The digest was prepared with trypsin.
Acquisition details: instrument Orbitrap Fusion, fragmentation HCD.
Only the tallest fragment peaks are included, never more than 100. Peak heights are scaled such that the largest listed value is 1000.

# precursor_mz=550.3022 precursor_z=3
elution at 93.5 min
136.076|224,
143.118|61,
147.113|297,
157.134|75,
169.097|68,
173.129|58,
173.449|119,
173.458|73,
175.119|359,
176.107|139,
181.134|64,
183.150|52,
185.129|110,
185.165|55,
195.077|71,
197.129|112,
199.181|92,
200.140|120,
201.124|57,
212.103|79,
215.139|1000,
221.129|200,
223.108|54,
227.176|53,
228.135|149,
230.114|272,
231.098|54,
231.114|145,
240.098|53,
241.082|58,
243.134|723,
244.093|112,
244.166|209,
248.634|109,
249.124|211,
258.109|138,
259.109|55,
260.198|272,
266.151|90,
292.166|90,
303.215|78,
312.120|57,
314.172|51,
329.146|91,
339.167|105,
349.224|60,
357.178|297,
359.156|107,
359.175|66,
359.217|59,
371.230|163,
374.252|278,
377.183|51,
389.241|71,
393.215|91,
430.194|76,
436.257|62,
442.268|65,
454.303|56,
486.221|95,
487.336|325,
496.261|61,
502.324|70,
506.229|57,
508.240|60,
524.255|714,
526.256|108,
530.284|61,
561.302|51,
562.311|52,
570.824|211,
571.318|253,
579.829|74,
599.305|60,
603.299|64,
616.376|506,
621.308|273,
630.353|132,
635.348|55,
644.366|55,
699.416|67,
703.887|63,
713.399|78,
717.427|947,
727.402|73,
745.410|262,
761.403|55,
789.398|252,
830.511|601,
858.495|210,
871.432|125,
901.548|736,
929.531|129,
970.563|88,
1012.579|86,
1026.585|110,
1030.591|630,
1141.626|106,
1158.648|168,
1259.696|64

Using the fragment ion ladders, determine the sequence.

Precursor m/z 550.3022, charge 3+, neutral mass 1647.885 Da.

Start at 19.018 (water plus a proton) and follow the y series from the C-terminus:
y1 175.119: +156.101 = R
y2 303.215: +128.096 = K
y3 374.252: +71.037 = A
y4 487.336: +113.084 = L/I
y5 616.376: +129.040 = E
y6 717.427: +101.051 = T
y7 830.511: +113.084 = L/I
y8 901.548: +71.037 = A
y9 1030.591: +129.043 = E
y10 1158.648: +128.057 = Q
y11 1259.696: +101.048 = T
The last y ion falls 389.20 short of MH+, which corresponds to an unread stretch

Putting the steps together: <389.20>TQEALTELAKR. This is not a full sequence. Any L could be I.

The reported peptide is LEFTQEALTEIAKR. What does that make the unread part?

LEF weighs 389.195, for the gap of 389.20.
Whole peptide: calculated 1647.883 Da, measured 1647.885.

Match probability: 99%
Fragment matches: 157.134 [int. AL-CO], 175.119 [y1], 185.129 [int. AL], 200.140 [int. AK], 212.103 [int. TQ-H2O], 215.139 [a2], 221.129 [int. FT-CO], 230.114 [int. TQ], 231.098 [int. TE], 231.114 [int. FT-H2O], 240.098 [int. QE-H2O], 243.134 [b2], 249.124 [int. FT], 258.109 [int. QE], 303.215 [y2], 314.172 [int. EAL], 329.146 [int. QEA], 359.156 [int. TQE], 359.175 [int. FTQ-H2O], 359.217 [y6++], 374.252 [y3], 377.183 [int. FTQ], 430.194 [int. TQEA], 442.268 [y8-H2O++], 487.336 [y4], 506.229 [int. EFTQ], 570.824 [y10-H2O++], 571.318 [y10-NH3++], 579.829 [y10++], 616.376 [y5], 630.353 [y11++], 699.416 [y6-H2O], 703.887 [y12++], 717.427 [y6], 830.511 [y7], 901.548 [y8], 1012.579 [y9-H2O], 1030.591 [y9], 1141.626 [y10-NH3], 1158.648 [y10], 1259.696 [y11]
Probably co-isolated: KYTMPPALENLEIK [z=3] - 147.113 [y1], 260.198 [y2], 292.166 [b2], 389.241 [y3], 393.215 [b3], 502.324 [y4], 524.255 [b4], 621.308 [b5], 745.410 [y6], 789.398 [b7], 858.495 [y7], 929.531 [y8], 1026.585 [y9]